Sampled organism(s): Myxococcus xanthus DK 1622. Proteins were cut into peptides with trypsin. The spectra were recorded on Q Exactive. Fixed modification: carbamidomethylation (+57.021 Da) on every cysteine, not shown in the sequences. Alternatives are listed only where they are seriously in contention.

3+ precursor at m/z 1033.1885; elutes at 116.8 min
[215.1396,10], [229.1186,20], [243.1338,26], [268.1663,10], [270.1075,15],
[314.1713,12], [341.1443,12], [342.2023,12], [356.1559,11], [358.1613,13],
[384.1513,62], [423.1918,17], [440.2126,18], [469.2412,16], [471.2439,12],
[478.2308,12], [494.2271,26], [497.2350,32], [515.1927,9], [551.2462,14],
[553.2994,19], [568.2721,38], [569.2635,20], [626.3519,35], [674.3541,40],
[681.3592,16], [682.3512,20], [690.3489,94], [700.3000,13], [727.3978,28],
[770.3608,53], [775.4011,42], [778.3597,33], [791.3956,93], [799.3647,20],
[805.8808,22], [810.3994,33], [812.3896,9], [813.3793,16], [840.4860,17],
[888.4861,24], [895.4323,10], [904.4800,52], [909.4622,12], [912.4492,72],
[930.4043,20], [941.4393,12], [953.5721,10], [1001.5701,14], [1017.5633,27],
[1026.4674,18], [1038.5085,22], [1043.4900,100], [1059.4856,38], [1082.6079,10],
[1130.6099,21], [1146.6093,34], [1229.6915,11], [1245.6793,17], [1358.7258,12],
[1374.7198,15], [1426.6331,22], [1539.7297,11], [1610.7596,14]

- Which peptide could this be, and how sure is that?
  * LPENVEMVMPGDNIAIEVELITPVAM[Oxidation]EK [0.98]

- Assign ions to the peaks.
  y3 at 423.19 | y4 at 494.23 | y6 at 690.35 | y7 at 791.40 | y8 at 904.48 | y9 at 1017.56 | y10 at 1146.61 | y11 at 1245.68 | y12 at 1374.72 | b5 at 553.30 | b7 at 813.38 | b8 at 912.45 | b9 at 1043.49 | b13 at 1426.63 | b14 at 1539.73 | b15 at 1610.76 | y6-CH4SO at 626.35 | y7-CH4SO at 727.40 | y8-CH4SO at 840.49 | y9-CH4SO at 953.57 | y10-CH4SO at 1082.61 | b8-NH3 at 895.43 | b9-NH3 at 1026.47 | internal-IT at 215.14 | internal-VE at 229.12 | internal-IE at 243.13 | internal-PVA at 268.17 | internal-PGD at 270.11 | internal-AIE at 314.17 | internal-PEN at 341.14 | internal-IEV at 342.20 | internal-EVE at 358.16 | internal-PGDN at 384.15 | internal-PENV at 440.21 | internal-IEVE at 471.24 | internal-PGDNI at 497.24 | internal-PGDNIA at 568.27 | internal-PENVEM at 700.30